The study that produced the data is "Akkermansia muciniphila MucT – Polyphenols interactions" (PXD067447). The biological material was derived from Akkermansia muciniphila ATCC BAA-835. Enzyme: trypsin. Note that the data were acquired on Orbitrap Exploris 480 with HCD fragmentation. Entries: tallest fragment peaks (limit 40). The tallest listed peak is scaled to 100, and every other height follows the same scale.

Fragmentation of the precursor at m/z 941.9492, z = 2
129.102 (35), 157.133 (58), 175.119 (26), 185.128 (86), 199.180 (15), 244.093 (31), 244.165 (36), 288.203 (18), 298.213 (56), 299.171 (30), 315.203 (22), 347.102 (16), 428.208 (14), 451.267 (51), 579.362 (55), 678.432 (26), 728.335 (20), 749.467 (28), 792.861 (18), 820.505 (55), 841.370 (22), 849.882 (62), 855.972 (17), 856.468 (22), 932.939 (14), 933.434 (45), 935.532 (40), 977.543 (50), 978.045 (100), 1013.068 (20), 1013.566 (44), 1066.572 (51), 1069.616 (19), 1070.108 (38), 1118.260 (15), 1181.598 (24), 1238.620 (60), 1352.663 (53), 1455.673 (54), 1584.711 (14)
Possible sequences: {"ALNECNGDMDAAVKYLR": "90%"}
Formula: C78H127N23O27S2
Calculated monoisotopic mass: 1881.8713 Da
Precursor error: +6.7 ppm
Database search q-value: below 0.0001
Taxon: Akkermansia muciniphila
Observed mass: 1881.884 Da
Annotated peaks:
- a2+, 157.133
- y1+, 175.119
- b2+, 185.128
- internal-NE, 244.093
- y2+, 288.203
- b3+, 299.171
- internal-NEC, 347.102
- y3+, 451.267
- y4+, 579.362
- y5+, 678.432
- y13++, 728.335
- y6+, 749.467
- y14++, 792.861
- y7+, 820.505
- y15-NH3++, 841.370
- y15++, 849.882
- p-H2O++, 932.939
- p-NH3++, 933.434
- y8+, 935.532
- y9+, 1066.572
- y10+, 1181.598
- y11+, 1238.620
- y12+, 1352.663
- y13+, 1455.673
- y14+, 1584.711